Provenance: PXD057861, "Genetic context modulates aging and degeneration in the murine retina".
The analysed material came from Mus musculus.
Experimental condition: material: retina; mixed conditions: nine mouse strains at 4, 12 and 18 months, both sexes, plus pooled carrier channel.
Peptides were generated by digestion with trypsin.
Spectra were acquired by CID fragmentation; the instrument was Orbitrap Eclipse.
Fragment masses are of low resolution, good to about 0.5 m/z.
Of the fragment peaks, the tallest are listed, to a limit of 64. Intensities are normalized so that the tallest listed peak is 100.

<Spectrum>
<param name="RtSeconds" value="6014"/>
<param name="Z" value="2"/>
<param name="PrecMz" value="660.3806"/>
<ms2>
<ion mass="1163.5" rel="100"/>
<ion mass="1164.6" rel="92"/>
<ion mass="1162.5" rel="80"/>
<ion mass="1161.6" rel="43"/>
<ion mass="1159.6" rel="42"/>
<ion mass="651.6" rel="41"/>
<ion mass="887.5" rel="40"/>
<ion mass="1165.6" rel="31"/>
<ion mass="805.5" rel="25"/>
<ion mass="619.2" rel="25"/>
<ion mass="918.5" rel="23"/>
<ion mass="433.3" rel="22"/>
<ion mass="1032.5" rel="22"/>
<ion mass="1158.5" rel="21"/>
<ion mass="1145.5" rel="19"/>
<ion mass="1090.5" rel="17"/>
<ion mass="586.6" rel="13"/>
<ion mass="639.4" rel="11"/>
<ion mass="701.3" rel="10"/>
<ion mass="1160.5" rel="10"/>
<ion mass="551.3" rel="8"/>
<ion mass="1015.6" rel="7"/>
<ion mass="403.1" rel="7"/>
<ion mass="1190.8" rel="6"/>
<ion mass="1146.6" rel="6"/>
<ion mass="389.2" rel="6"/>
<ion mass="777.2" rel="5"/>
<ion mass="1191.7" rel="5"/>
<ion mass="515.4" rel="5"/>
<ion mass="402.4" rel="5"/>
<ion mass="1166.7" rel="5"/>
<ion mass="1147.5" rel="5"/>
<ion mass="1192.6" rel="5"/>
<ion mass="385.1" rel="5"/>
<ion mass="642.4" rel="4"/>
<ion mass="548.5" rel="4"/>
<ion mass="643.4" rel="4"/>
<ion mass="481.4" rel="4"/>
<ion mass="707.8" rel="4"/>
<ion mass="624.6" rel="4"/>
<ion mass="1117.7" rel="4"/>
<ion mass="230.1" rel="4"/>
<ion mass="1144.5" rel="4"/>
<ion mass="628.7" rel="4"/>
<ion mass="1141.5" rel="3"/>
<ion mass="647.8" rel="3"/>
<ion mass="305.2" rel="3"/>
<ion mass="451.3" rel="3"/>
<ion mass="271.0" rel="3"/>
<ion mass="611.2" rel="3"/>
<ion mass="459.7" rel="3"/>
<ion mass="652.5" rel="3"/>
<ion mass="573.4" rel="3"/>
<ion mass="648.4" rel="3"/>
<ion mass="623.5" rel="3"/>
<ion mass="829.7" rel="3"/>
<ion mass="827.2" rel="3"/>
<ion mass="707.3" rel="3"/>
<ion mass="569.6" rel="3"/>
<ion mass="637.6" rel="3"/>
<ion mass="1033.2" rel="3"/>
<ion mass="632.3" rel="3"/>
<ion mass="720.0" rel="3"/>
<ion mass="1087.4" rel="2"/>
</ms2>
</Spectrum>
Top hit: [TMTpro]-QWWLNLR (firm)
PTMs: a TMTpro tag on the N-terminus; Chemical formula: C57[13C]7H95N15[15N]2O13; Calculated monoisotopic mass: 1318.7471 Da; Protein: ATP-dependent 6-phosphofructokinase, liver type (Pfkl, P12382); Protein's organism: Mus musculus; Peptide ends: one end was not made by the enzyme; Order not fixed by the main ion series: none
Peak labels: 385.1 = y3-NH3+, 433.3 = b1+, 515.4 = y4+, 619.2 = b2+, 651.6 = p-H2O++, 701.3 = y5+, 805.5 = b3+, 887.5 = y6+, 918.5 = b4+, 1015.6 = b5-NH3+, 1032.5 = b5+, 1145.5 = b6+, 1146.6 = b6+ isotope